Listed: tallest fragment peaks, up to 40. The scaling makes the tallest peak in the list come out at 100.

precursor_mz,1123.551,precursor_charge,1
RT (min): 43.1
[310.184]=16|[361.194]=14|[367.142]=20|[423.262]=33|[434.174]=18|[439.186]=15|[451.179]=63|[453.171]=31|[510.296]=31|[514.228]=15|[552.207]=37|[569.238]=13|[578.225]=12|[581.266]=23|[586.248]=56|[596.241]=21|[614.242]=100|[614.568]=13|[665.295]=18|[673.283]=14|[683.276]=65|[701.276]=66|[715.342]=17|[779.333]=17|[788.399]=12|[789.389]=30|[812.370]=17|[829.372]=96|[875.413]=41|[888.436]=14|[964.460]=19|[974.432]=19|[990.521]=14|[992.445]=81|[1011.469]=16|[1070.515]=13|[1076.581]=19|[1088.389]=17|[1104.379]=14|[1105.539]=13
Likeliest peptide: FTSDYSKYL [99%]
Formula: C53H74N10O17
Calculated mass: 1122.5233 Da
Matched intensity: 63%
Cleavages seen: 7 of 8
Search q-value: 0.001
Order taken from the database: F1-T2
Marked peaks: {"614.242": "b5+", "829.372": "b7+", "992.445": "b8+", "701.276": "b6+", "683.276": "b6-H2O+", "451.179": "b4+", "586.248": "a5+", "875.413": "y7+", "423.262": "y3+", "510.296": "y4+", "596.241": "b5-H2O+", "974.432": "b8-H2O+", "812.370": "b7-NH3+", "673.283": "a6+", "1105.539": "precursor-H2O+", "788.399": "y6+"}

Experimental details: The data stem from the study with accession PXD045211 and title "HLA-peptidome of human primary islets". The sample was taken from Homo sapiens. Sample conditions: material: pancreatic islets; clinical group: non-diabetic donor; treatment: none (untreated); extract: HLA class I-bound peptides (W6/32 immunoprecipitation). Note that the peptides were measured with no protease digestion. Acquisition instrument: timsTOF SCP.